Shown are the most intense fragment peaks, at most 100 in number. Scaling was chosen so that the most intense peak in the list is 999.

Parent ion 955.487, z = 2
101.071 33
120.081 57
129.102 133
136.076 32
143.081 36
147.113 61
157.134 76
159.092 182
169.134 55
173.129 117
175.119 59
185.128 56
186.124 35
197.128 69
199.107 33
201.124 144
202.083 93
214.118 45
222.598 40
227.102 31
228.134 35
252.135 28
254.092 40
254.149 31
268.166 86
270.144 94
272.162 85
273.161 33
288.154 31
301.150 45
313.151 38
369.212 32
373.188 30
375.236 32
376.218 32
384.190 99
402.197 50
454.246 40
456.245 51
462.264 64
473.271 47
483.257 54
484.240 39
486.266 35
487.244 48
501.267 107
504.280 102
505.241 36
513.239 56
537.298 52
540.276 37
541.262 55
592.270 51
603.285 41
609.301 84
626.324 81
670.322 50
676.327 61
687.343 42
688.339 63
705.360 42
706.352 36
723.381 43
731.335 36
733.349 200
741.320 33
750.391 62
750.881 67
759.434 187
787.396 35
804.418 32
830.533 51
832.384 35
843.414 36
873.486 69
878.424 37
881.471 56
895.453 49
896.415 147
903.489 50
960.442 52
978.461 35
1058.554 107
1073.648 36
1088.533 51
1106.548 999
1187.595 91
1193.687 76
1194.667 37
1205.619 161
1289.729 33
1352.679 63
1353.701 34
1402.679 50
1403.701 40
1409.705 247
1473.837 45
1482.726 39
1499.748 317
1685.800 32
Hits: {"SLSNVGFVPLYGGDQTQK": "99%"}
Modified residues: none
Calculated mass: 1908.9581 Da
Matched intensity: 54%
Backbone bonds with an ion: 13 of 17
Stretches of unproven order: S1-L2, P9-L10, G13-D14, T16-Q17
Peak assignments: 1106.548 y10, 1409.705 y13, 733.349 y7, 1205.619 y11, 896.415 y8, 201.124 b2, 129.102 y1-H2O, 173.129 a2, 501.267 b5, 504.280 y4, 384.190 b4-H2O, 270.144 b3-H2O, 202.083 SN internal, 1187.595 y11-H2O, 197.128 VP internal, 1352.679 y12, 688.339 b7-NH3, 147.113 y1, 676.327 y6, 120.081 immonium F, 169.134 VP-CO internal, 541.262 b6-NH3, 483.257 b5-H2O, 1088.533 y10-H2O, 402.197 b4, 487.244 y4-NH3, 473.271 a5, 301.150 SNV internal, 214.118 NV internal, 705.360 b7, 687.343 b7-H2O, 484.240 b5-NH3, 540.276 b6-H2O, 486.266 y4-H2O, 186.124 NV-CO internal, 787.396 b8-NH3, 101.071 immonium Q, 376.218 y3, 136.076 immonium Y, 804.418 b8, 288.154 b3

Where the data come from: Sample origin: Homo sapiens. Conditions of this sample: material: liver tissue; method: LC-MS/MS, Q Exactive HF. These are HCD spectra.